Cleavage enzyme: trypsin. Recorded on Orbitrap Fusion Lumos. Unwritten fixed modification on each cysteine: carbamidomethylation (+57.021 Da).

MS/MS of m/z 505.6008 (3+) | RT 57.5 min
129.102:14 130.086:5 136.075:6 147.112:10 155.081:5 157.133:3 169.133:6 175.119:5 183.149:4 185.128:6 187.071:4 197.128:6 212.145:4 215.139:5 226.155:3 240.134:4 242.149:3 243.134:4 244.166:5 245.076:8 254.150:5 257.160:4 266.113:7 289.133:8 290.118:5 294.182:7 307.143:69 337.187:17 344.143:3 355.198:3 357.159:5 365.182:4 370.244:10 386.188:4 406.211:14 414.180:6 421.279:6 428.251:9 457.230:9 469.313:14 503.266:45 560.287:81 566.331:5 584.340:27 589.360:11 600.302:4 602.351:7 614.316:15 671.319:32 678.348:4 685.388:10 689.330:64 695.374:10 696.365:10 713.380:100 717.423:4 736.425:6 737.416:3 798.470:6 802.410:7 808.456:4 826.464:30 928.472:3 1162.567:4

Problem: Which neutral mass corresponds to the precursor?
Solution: The value is 1513.781 Da, the product of (m/z − 1.00728) and 3.

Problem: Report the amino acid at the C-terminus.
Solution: Lysine, K.

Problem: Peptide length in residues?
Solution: 13 amino acid residues.

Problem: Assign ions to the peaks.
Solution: 147.112 y1, 307.143 y2, 406.211 y3, 503.266 y4, 560.287 y5, 689.330 y6, 802.410 y7, 257.160 b2, 370.244 b3, 469.313 b4, 584.340 b5, 713.380 b6, 826.464 b7, 129.102 y1-18, 130.086 y1-17, 289.133 y2-18, 290.118 y2-17, 671.319 y6-18, 457.230 y8-18^2+, 240.134 b2-17, 226.155 b4-18^2+, 566.331 b5-18, 695.374 b6-18, 696.365 b6-17, 808.456 b7-18, 685.388 a6, 798.470 a7, 155.081 GP internal, 169.133 PV-28 internal, 187.071 EG internal, 197.128 PV internal, 215.139 EI-28 internal, 242.149 QL internal, 243.134 EI internal, 245.076 DE internal, 254.150 GPV internal, 344.143 VDE internal, 357.159 PVC internal, 414.180 GPVC internal

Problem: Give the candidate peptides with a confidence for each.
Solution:
- KQLVDEIEGPVCK	confident